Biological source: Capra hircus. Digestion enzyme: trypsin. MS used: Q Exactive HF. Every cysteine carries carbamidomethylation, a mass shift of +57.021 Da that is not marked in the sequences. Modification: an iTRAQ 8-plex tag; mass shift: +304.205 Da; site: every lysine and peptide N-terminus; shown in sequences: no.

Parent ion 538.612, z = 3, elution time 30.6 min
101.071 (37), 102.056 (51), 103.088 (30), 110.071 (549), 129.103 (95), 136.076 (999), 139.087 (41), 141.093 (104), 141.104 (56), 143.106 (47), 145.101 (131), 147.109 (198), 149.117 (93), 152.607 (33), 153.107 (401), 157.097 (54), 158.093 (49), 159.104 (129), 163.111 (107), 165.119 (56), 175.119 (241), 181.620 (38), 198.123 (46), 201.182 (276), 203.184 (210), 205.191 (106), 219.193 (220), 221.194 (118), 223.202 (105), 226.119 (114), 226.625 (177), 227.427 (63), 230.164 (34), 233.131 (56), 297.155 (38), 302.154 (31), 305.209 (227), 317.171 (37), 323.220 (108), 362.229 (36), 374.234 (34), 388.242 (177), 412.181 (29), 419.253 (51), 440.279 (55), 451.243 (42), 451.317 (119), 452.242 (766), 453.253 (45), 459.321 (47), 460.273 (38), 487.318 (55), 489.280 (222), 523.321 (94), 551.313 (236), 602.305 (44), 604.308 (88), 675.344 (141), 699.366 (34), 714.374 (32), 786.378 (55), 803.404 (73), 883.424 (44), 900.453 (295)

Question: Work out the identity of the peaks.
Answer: 175.119 -> y1+ +R | 489.280 -> y4+ +SNL | 604.308 -> y5+ +D | 675.344 -> y6+ +A | 803.404 -> y7+ +Q | 900.453 -> y8+ +P | 452.242 -> b1+ +M[Oxidation] | 551.313 -> b2+ +V | 714.374 -> b3+ +Y | 158.093 -> y1-NH3+ | 786.378 -> y7-NH3+ | 883.424 -> y8-NH3+ | 487.318 -> b2-CH4SO+ | 523.321 -> a2+ | 297.155 -> int. PQA | 412.181 -> int. PQAD | 101.071 -> Imm-Q | 136.076 -> Imm-Y

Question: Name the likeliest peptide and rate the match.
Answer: M[Oxidation]VYPQADSNLR
Confidence: 99%

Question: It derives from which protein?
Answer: Nuclear pore complex protein Nup133 (NUP133, A0A452G6M0), residues 788 to 798; it is shared, with other genes numbering 4.

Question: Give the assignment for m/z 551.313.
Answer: mz=551.313; ion=b2+; description=the first 2 residues (MV), charge 1+

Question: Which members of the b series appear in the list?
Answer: b1, b2 and b3.